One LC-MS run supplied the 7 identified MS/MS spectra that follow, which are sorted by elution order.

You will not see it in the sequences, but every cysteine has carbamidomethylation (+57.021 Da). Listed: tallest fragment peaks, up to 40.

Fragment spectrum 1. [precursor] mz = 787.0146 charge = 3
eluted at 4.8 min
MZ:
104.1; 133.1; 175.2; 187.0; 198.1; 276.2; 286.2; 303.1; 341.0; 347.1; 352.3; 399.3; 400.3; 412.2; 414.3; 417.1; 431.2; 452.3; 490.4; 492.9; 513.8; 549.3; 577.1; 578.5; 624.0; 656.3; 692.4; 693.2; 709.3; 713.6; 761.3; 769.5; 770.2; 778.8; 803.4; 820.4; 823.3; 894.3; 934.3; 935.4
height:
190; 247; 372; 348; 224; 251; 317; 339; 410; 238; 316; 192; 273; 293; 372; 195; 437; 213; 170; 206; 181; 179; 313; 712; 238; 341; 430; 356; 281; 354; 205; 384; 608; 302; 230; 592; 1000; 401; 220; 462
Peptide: RKEYMDACGEANNQNFQQR [99%]
Molecular formula: C95H147N33O34S2 | Calculated mass: 2358.0230 Da | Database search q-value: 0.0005
Fragment ions: y1 (175.2), y2 (303.1), y3 (431.2), y4 (578.5), y5 (692.4), y6 (820.4), y7 (934.3), b3 (414.3), b6 (823.3), b6^2 (412.2), b7 (894.3), b11^2 (656.3), b12^2 (713.6), b13^2 (770.2), y6-NH3 (803.4), b13-H2O^2 (761.3), a4 (549.3), immonium M (104.1)

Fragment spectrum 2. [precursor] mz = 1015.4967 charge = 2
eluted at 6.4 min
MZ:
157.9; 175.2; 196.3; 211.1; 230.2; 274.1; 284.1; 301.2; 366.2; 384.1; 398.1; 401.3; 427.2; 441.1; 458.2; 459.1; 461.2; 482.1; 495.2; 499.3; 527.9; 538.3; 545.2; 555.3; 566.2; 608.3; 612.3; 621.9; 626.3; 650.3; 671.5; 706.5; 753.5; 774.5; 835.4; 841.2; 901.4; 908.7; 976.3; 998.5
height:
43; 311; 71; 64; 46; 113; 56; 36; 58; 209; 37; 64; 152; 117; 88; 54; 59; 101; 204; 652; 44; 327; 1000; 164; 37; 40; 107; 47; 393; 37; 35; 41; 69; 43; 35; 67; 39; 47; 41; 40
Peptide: RVQDLSAGGQGSLTDSGPER [90%]
Molecular formula: C81H136N28O33 | Calculated mass: 2028.9825 Da | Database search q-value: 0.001
Fragment ions: y1 (175.2), y3 (401.3), y4 (458.2), y5 (545.2), b4 (499.3), b5 (612.3), y1-NH3 (157.9), y4-NH3 (441.1), b3-H2O (366.2), b4-NH3 (482.1), b7-NH3 (753.5), a6 (671.5), b3 or y3-NH3 (384.1)

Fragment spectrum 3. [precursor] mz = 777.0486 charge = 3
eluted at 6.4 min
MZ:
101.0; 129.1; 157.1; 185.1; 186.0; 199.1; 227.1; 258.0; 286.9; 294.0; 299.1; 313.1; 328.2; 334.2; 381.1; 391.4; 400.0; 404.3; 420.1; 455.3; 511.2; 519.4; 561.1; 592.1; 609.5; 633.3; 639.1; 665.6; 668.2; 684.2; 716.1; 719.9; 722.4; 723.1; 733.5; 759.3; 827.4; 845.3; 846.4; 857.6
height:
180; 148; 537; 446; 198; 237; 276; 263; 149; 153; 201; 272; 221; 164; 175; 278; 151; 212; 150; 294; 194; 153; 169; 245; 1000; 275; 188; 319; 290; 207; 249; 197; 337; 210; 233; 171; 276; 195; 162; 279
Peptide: ALQESATGQPEPTSSPDNKPFK [90%]
Molecular formula: C100H157N27O37 | Calculated mass: 2328.1234 Da | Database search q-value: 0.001
Fragment ions: y2 (294.0), y3 (391.4), y4 (519.4), y5 (633.3), y7 (845.3), y11^2 (609.5), y13^2 (722.4), b2 (185.1), b3 (313.1), y1-H2O (129.1), y7-H2O (827.4), b5-H2O (511.2), b7-NH3 (684.2), a2 (157.1)

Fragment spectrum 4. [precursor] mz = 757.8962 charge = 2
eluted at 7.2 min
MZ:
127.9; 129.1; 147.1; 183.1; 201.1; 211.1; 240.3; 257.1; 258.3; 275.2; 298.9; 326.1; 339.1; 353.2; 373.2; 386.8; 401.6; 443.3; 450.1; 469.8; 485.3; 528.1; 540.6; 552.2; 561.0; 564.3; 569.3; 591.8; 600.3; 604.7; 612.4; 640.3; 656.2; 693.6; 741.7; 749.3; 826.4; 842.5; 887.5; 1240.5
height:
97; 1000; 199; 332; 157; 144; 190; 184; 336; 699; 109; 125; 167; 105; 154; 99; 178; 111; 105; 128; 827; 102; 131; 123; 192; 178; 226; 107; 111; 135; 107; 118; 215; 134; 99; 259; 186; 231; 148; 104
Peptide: KEDWNEIDPIKK [99%]
Molecular formula: C68H107N17O22 | Calculated mass: 1513.7777 Da | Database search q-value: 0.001
Fragment ions: y1 (147.1), y2 (275.2), y4 (485.3), y5 (600.3), y7 (842.5), b2 (258.3), b3 (373.2), b9^2 (564.3), b10 (1240.5), y1-H2O (129.1), y2-H2O (257.1), y8-H2O^2 (469.8), b2-H2O (240.3), b5-NH3 (656.2)

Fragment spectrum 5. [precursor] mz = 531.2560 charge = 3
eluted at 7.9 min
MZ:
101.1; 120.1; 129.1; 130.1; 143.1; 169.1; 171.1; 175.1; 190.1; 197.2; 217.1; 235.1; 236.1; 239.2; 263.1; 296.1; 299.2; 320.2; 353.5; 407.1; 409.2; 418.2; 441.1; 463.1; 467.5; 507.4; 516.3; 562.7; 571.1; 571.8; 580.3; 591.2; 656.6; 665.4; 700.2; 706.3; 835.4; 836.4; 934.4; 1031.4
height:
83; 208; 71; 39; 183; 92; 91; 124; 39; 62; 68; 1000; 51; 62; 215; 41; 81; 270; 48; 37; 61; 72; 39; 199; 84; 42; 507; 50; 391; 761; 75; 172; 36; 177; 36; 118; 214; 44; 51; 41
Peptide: DFGIQPVEDKGACR [99%]
Molecular formula: C67H106N20O23S | Calculated mass: 1590.7460 Da | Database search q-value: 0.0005
Fragment ions: y1 (175.1), y4 (463.1), y5 (591.2), y5^2 (296.1), y6 (706.3), y7 (835.4), y7^2 (418.2), y8 (934.4), y8^2 (467.5), y9 (1031.4), y9^2 (516.3), y10^2 (580.3), y12^2 (665.4), b2 (263.1), b3 (320.2), b4^2 (217.1), y7-H2O^2 (409.2), y9-H2O^2 (507.4), y10-H2O^2 (571.1), b13-H2O^2 (700.2), a2 (235.1), immonium F (120.1), y7 isotope (836.4)

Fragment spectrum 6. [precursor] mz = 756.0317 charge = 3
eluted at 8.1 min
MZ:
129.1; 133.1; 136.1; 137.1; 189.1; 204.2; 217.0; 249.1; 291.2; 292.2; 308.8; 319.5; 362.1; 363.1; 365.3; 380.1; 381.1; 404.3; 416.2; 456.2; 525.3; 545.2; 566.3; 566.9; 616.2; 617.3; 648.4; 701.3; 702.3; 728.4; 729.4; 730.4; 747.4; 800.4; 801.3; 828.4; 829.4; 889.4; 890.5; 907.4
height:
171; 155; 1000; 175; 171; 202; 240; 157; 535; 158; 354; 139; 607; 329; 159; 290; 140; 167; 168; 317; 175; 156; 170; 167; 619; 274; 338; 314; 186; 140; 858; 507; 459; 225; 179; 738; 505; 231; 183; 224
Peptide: REAVCIVLSDDTCSDEKIR [90%]
Molecular formula: C91H156N28O35S2 | Calculated mass: 2265.0729 Da | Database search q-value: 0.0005
Fragment ions: y3 (416.2), y4 (545.2), y6 (747.4), y7 (907.4), b4 (456.2), b5 (616.2), b5^2 (308.8), b6 (729.4), b6^2 (365.3), b7 (828.4), y7-H2O (889.4), a1 (129.1), a7 (800.4), b5 isotope (617.3), b6 isotope (730.4), b7 isotope (829.4)

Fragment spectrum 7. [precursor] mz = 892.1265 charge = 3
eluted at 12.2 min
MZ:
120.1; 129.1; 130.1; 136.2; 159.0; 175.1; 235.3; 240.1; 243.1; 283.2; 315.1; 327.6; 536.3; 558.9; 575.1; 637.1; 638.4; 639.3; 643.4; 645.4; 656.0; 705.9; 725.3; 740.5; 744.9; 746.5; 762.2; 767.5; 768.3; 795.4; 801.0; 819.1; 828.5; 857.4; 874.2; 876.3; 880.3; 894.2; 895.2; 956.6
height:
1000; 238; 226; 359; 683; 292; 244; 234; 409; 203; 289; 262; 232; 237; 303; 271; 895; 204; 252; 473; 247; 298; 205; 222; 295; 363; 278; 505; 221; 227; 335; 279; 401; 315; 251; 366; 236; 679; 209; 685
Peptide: EEGSAHLAVPGVYFTCPLTGATLRK [90%]
Molecular formula: C119H188N32O36S | Calculated mass: 2673.3585 Da | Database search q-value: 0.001
Fragment ions: y6 (645.4), y7 (746.5), y9 (956.6), y10^2 (558.9), b8 (795.4), b9 (894.2), b13^2 (656.0), y1-H2O (129.1), immonium F (120.1), immonium Y (136.2), b9 isotope (895.2)

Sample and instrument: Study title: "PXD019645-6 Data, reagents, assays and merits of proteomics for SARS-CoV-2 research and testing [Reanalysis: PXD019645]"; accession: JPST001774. Cell line lysates digested to peptides, analysed on an Orbitrap Fusion Lumos; includes stable isotope labelled and PRM assays; these runs are reprocessed search results. Proteolysis was carried out with trypsin. The spectra were recorded on Orbitrap Fusion Lumos. MS2 resolution: low (0.5 m/z tolerance).